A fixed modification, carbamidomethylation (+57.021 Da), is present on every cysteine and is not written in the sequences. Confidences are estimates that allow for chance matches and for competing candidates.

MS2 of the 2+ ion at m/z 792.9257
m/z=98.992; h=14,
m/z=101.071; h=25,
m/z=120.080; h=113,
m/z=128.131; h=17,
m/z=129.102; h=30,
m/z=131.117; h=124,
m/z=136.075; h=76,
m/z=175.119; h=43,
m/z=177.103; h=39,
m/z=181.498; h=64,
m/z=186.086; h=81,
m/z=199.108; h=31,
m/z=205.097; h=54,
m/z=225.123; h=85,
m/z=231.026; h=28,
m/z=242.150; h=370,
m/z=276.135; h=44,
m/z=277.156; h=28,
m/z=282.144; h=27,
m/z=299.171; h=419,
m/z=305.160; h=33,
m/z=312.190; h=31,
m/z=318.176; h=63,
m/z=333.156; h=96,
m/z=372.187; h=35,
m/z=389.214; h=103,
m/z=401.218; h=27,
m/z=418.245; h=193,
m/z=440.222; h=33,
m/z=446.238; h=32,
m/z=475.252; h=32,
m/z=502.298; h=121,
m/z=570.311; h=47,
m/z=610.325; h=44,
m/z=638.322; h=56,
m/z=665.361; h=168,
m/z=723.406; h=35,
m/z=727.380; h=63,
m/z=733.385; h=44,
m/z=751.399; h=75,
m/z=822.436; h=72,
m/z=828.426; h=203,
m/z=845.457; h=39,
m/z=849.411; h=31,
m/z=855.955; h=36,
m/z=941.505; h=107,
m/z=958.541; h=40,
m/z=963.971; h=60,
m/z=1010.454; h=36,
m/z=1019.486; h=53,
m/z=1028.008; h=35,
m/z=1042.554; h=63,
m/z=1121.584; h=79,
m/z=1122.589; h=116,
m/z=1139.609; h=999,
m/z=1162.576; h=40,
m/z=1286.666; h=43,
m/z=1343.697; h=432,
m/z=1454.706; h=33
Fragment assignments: 318.176 (y3), 389.214 (y4), 502.298 (y5), 665.361 (y6), 828.426 (y7), 941.505 (y8), 1042.554 (y9), 1139.609 (y10), 570.311 (y10++), 1286.666 (y11), 1343.697 (y12), 242.150 (b2), 299.171 (b3), 446.238 (b4), 129.102 (y1-H2O), 372.187 (y4-NH3), 1122.589 (y10-NH3), 727.380 (y13-H2O++), 225.123 (b2-NH3), 282.144 (b3-NH3), 418.245 (a4), 177.103 (internal GF-CO), 186.086 (internal QG), 199.108 (internal PT), 205.097 (internal GF), 277.156 (internal LY), 312.190 (internal PTL), 333.156 (internal QGF), 475.252 (internal PTLY), 638.322 (internal PTLYY), 751.399 (internal PTLYYL), 101.071 (immonium Q), 120.080 (immonium F), 136.075 (immonium Y)
Peptide: IQGFPTLYYLANGK - 0.99
Formula: C76H113N17O20; Precursor error: +1.3 ppm; Matched intensity: 80%; Cleavages seen: 10 of 13; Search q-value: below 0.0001; From protein: Thioredoxin domain-containing protein (TGME49_247350, A0A125YFL4)

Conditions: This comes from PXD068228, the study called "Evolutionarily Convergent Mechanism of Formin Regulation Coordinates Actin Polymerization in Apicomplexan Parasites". The sample was obtained from Toxoplasma gondii ME49. Experimental condition: strain: ME49; extract: in-gel tryptic digest. Proteins were subjected to digestion with trypsin. Spectrometer: Orbitrap Eclipse.